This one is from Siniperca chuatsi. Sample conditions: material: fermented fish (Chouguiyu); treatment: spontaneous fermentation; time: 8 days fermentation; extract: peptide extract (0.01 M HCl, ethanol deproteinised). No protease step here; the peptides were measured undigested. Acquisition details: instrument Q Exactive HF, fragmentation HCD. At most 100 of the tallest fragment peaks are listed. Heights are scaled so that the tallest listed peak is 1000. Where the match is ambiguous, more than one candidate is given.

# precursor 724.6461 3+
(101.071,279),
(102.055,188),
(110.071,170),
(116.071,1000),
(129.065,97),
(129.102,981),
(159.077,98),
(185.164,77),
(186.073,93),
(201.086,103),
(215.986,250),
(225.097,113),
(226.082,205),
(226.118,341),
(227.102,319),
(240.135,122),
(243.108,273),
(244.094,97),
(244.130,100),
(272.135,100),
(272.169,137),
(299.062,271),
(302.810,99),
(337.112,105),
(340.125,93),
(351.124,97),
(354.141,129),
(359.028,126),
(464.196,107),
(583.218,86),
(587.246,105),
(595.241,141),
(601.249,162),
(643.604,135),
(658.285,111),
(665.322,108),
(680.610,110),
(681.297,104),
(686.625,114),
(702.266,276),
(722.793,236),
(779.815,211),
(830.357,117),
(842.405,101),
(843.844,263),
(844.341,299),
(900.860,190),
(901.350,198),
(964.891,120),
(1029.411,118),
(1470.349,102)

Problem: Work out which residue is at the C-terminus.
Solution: P, proline.

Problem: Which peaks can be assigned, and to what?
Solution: y1 +P 116.07, y2 +Q 244.13, b2 +RD 272.14, b5 +GEE 587.25, b6 +D 702.27, b7 +K 830.36, b10++ +ENQ 601.25, b12++ +GG 658.29, b13++ +E 722.79, b15++ +GG 779.82, b16++ +Q 843.84, b17++ +N 900.86, b18++ +Q 964.89, y2-H2O 226.12, y2-NH3 227.10, internal-QGG 243.11, immonium Q 101.07, immonium E 102.06, b16++ 13C 844.34

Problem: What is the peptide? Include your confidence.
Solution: RDGEEDKENQGGEGGQNQQP
Confidence: 0.99
Next best: none in contention